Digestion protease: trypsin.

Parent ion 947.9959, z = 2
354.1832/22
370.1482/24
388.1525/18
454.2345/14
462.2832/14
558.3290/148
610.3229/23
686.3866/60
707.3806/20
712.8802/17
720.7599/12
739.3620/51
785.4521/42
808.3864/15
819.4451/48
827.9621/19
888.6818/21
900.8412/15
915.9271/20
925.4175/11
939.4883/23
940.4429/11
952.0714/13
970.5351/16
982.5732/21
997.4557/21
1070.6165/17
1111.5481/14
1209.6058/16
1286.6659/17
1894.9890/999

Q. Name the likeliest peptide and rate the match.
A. (-17.03)-QEQLKESGGGLVQPGGSLK (near certain, 99%)

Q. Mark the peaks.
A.
- 558.3290: y6
- 610.3229: b5
- 686.3866: y7
- 707.3806: y15 2+
- 739.3620: b6
- 785.4521: y8
- 808.3864: b7-H2O
- 819.4451: y17-NH3 2+
- 827.9621: y17 2+
- 939.4883: precursor-NH3 2+
- 940.4429: b9
- 997.4557: b10
- 1209.6058: b12
- 1894.9890: precursor

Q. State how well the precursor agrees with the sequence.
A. The theoretical value, m/z 947.9971, yields a relative error of -1.2 ppm.

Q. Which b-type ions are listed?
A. b5, b6, b9, b10 and b12.

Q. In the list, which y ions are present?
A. y6, y7, y8, y15 and y17.

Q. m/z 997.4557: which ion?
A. The peak at m/z 997.4557 comes from b10, that is, the first 10 residues (QEQLKESGGG), charge 1+.